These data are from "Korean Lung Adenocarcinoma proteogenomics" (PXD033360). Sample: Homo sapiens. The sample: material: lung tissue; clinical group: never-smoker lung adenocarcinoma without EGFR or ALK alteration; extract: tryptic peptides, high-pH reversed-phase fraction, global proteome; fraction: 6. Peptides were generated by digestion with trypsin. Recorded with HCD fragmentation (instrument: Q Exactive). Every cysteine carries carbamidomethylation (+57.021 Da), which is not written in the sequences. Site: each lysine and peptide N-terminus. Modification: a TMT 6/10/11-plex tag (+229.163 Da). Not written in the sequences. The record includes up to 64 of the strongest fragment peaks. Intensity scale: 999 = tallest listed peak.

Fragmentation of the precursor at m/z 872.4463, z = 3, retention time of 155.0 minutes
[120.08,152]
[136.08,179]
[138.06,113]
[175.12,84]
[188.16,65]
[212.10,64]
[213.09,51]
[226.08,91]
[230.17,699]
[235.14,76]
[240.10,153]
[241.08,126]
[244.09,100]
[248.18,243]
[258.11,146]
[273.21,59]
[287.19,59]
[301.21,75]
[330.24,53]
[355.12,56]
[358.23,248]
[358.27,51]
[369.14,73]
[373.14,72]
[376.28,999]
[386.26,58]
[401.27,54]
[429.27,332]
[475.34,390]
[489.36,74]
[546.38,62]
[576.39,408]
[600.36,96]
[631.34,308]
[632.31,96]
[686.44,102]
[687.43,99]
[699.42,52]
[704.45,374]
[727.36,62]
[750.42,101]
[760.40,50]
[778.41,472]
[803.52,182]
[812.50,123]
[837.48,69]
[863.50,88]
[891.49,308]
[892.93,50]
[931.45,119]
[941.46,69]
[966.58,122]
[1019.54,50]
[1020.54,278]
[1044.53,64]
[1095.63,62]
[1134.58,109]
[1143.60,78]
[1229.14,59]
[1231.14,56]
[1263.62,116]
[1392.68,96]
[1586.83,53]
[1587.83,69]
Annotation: {"376.28": "y1", "475.34": "y2", "576.39": "y3", "704.45": "y4", "803.52": "y5", "966.58": "y6", "1095.63": "y7", "358.23": "b1", "429.27": "b2", "631.34": "b3", "778.41": "b4", "891.49": "b5", "1020.54": "b6", "1134.58": "b7", "1263.62": "b8", "1392.68": "b9", "358.27": "y1-H2O", "686.44": "y4-H2O", "687.43": "y4-NH3", "760.40": "b4-H2O", "330.24": "a1", "401.27": "a2", "750.42": "a4", "863.50": "a5", "226.08": "int EN-H2O", "240.10": "int EQ-H2O", "244.09": "int EN", "258.11": "int EQ", "355.12": "int ENE-H2O", "373.14": "int ENE", "120.08": "immonium F", "136.08": "immonium Y", "230.17": "cleaved tag"}
ID: QAW[Oxidation]FIENEEQEYVQTVK
Confidence in the match: 90%
Not ruled out: nothing close
PTMs: oxidation on W3
Chemical formula: C113[13C]8H181N25[15N]2O37
Calculated mass: 2614.3321 Da
Precursor mass error: -5.7 ppm
Intensity explained: 74%
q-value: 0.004
From protein: Annexin A1 (ANXA1, P04083)
Precursor neutral mass: 2614.317 Da
Order taken from the database: none